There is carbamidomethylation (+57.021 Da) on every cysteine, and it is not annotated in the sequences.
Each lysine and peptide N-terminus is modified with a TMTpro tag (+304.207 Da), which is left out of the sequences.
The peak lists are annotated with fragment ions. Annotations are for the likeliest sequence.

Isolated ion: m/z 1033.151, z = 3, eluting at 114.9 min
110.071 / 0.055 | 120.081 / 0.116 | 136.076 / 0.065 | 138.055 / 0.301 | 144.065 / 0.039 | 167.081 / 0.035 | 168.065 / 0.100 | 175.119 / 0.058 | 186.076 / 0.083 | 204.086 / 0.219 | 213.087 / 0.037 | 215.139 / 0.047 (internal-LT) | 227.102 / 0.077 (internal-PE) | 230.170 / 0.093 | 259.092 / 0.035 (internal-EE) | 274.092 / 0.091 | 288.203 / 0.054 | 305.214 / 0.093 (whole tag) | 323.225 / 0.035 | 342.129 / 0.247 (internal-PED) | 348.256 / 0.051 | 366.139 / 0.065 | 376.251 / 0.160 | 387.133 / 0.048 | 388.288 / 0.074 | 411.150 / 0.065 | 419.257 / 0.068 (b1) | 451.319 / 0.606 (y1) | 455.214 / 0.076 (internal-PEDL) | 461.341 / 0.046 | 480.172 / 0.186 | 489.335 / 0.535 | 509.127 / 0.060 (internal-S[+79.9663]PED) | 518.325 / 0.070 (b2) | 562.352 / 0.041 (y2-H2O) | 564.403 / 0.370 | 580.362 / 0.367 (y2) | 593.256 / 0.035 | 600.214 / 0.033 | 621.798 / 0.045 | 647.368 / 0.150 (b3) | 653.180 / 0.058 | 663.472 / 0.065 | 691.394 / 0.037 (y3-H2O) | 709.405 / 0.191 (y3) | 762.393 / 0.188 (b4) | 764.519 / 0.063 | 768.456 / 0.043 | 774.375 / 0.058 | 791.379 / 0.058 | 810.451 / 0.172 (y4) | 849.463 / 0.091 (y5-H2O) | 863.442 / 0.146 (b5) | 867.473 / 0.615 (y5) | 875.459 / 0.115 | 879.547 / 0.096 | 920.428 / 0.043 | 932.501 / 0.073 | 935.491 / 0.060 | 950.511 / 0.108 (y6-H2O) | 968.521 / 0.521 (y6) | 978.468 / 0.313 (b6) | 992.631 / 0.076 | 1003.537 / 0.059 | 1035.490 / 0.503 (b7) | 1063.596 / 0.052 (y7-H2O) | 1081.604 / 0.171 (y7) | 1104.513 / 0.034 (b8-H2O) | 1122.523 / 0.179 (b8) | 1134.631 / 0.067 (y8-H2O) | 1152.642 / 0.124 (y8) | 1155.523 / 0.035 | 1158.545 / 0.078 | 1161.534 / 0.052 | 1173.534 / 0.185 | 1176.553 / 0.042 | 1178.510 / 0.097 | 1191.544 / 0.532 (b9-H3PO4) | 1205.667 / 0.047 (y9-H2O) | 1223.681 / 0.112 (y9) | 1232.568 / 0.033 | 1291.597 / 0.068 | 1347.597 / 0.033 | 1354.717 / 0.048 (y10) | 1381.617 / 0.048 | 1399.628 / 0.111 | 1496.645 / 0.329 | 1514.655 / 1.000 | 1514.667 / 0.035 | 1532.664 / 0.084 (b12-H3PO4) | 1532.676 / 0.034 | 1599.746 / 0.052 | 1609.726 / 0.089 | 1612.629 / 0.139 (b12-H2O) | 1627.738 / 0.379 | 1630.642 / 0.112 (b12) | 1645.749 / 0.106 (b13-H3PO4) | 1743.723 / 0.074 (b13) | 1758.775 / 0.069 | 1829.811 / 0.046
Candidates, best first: {"NVEDTDGSS[+79.9663]PEDLMAALTGTEEK": "very high, 99%"}
Calculated mass: 3096.4343 Da | Explained intensity: 50% | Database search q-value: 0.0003 | From protein: Reticulon-3 (Rtn3, Q6RJR6) | Location: 568-590 | Order not shown by the fragments: S9-D12

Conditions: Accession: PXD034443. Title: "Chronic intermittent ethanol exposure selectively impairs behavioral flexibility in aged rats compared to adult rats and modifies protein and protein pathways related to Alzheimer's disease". Origin (species): Rattus norvegicus. Conditions of this sample: material: hippocampus; time: aged (70 weeks old at start); extract: phosphopeptide enrichment; tmt mix: ethanol gavage and water gavage rats; fraction: 5. Peptides were generated by digestion with trypsin. Mass spectrometer: Q Exactive HF.